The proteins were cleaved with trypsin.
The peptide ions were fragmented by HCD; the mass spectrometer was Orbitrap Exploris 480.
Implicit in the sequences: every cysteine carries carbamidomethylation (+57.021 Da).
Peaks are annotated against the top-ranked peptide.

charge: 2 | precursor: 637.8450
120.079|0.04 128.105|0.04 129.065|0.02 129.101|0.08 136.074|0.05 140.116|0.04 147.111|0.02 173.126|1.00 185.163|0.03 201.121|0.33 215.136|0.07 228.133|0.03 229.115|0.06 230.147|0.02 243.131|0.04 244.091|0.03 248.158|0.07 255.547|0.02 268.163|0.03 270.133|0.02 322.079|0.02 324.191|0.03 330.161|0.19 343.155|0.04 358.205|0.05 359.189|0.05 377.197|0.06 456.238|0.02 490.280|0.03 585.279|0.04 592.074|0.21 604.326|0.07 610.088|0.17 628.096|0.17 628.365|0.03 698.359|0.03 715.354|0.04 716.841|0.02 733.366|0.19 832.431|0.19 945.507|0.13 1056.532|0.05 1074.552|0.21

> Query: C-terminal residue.
Lysine [K].

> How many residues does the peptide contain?
Residue count: 11.

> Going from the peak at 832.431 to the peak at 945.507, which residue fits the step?
The distance between the peaks is 113.076, which fits the residue mass of leucine or isoleucine (L/I), 113.084.

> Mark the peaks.
147.111 is y1 +K, 248.158 is y2 +T, 377.197 is y3 +E, 490.280 is y4 +L, 604.326 is y5 +N, 733.366 is y6 +E, 832.431 is y7 +V, 945.507 is y8 +L, 1074.552 is y9 +E, 201.121 is b2 +TV, 330.161 is b3 +E, 129.101 is y1-H2O, 230.147 is y2-H2O, 359.189 is y3-H2O, 715.354 is y6-H2O, 1056.532 is y9-H2O, 173.126 is a2, 215.136 is EL-CO internal, 228.133 is NL internal, 229.115 is VE internal, 243.131 is EL internal, 244.091 is EN internal, 343.155 is VEN internal, 456.238 is LVEN internal

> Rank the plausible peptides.
TVELVENLETK
Confidence: 99%